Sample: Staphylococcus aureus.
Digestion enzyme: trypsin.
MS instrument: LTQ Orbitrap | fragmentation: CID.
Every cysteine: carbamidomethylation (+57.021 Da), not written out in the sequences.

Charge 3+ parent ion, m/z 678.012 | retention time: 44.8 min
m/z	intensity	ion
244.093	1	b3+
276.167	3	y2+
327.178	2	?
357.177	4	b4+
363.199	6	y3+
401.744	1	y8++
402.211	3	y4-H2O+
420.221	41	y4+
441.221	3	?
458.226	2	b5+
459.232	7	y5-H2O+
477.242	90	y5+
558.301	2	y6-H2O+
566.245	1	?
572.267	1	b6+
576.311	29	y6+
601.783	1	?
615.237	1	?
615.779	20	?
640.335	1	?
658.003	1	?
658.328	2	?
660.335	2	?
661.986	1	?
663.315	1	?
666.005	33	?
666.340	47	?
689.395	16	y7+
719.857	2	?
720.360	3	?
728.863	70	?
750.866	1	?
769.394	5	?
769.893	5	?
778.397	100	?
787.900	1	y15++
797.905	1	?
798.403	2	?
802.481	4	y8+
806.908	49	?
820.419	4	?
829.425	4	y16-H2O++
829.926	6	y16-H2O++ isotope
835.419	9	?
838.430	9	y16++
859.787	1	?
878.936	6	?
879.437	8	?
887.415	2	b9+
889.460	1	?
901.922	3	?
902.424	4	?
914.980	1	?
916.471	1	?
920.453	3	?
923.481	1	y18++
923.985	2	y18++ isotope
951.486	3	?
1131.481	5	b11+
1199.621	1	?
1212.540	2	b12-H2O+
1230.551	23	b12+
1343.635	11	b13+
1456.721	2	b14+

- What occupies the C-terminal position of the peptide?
  Arginine [R].

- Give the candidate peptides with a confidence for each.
  1. DAGLTNSDIDEVILVGGSTR (99%)

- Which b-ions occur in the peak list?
  b3, b4, b5, b6, b9, b11, b12, b13 and b14.

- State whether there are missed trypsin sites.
  Zero missed sites.

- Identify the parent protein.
  Chaperone protein DnaK (dnaK, P45554), residues 296 to 315; number of other genes with the same peptide: 1.